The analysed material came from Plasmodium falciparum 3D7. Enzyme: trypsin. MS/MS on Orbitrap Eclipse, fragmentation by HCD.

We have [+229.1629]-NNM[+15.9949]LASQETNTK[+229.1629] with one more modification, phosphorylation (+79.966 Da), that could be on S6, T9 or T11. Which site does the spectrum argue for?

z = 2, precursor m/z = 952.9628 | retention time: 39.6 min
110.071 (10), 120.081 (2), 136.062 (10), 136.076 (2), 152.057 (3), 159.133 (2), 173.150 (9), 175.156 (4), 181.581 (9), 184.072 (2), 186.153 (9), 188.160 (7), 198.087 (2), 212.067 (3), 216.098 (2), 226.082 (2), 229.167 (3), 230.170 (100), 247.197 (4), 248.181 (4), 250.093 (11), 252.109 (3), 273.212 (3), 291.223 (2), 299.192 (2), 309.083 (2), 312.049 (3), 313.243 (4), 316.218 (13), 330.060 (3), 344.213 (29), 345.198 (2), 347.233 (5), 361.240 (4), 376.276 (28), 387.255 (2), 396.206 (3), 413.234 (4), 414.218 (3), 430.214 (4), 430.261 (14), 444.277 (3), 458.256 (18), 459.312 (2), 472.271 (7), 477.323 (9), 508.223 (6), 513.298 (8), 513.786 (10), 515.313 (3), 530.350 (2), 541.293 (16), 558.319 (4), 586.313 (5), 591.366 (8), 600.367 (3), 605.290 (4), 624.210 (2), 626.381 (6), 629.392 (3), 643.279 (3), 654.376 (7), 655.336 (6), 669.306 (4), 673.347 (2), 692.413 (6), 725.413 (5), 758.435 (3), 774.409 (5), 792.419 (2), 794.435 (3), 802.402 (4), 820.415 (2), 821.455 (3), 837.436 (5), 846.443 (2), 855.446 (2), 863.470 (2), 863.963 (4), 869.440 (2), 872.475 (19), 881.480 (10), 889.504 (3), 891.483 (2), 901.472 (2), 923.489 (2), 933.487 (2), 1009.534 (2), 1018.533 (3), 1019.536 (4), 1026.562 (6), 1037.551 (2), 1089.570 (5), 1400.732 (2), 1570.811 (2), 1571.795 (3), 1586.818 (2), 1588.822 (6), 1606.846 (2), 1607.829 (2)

The evidence from y(4) at 692.413 and y(5) at 821.455 fits S6 and not T9. The ions y(2) at 477.323, y(3) at 591.366 and y(4) at 692.413 fit S6 and not T11. The modified site is S6, giving [+229.1629]-NNM[+15.9949]LAS[+79.9663]QETNTK[+229.1629].

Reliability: secure
Assigned peaks:
tag ion: 230.170
a(1): 316.218
b(1): 344.213
y(1): 376.276
a(2): 430.261
b(2): 458.256
y(2)-18: 459.312
y(2): 477.323
b(3)-64: 541.293
y(3): 591.366
b(3): 605.290
b(4)-64: 654.376
y(4): 692.413
b(5)-64: 725.413
y(5): 821.455
y(7)-98: 1018.533
y(8)-98: 1089.570